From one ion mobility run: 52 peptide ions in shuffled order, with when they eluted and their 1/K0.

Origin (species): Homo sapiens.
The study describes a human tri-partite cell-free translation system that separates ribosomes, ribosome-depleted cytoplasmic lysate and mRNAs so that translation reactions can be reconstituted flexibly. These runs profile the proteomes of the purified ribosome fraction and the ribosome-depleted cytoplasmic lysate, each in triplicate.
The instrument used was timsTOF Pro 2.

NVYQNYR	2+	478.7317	18.8	0.820
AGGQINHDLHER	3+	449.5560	11.1	0.740
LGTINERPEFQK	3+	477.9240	37.3	0.778
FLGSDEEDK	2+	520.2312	24.6	0.842
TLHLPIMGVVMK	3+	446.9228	85.9	0.731
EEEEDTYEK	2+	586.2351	11.5	0.879
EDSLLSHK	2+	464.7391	17.9	0.795
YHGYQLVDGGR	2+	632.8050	30.5	0.913
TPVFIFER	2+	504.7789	74.5	0.844
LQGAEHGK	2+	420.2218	3.8	0.755
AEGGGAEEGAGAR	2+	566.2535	8.9	0.829
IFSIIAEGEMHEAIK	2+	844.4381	74.7	1.137
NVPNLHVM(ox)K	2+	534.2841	26.9	0.858
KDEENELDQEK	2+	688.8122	12.3	0.934
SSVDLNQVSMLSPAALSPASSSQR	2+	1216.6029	88.3	1.265
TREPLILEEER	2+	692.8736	43.3	0.967
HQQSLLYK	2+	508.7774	20.1	0.856
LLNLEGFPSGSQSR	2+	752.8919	72.7	1.006
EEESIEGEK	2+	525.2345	13.5	0.825
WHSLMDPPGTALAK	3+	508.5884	61.3	0.746
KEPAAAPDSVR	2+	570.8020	13.8	0.863
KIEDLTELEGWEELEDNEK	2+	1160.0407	84.8	1.231
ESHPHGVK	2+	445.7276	1.6	0.760
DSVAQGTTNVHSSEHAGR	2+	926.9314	11.3	1.109
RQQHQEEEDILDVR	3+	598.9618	34.5	0.872
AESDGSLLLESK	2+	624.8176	47.7	0.934
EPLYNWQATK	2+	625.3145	51.8	0.935
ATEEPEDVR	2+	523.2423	15.4	0.847
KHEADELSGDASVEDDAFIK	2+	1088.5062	52.2	1.194
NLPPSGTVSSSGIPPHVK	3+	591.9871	48.0	0.918
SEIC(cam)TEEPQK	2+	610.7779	18.3	0.885
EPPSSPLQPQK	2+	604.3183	30.5	0.893
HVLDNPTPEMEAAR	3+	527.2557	39.7	0.877
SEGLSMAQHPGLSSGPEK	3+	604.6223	40.5	0.792
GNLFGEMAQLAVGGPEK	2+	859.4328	98.6	1.069
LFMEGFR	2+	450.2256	64.9	0.772
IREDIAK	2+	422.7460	12.4	0.802
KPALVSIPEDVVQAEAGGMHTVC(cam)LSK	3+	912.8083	83.0	1.112
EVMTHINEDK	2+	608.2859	18.1	0.900
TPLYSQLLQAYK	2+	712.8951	82.6	0.998
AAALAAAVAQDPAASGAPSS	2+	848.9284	63.4	1.074
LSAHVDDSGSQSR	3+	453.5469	12.9	0.702
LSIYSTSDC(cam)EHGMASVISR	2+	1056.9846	63.8	1.250
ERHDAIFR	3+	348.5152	15.3	0.705
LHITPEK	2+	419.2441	18.1	0.750
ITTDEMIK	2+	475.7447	35.1	0.808
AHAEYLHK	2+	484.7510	9.1	0.791
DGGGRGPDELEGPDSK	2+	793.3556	21.9	0.976
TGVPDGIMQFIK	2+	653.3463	92.1	0.918
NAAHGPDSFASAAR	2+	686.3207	21.8	0.940
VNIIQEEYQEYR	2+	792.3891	63.7	1.021
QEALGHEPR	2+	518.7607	11.2	0.859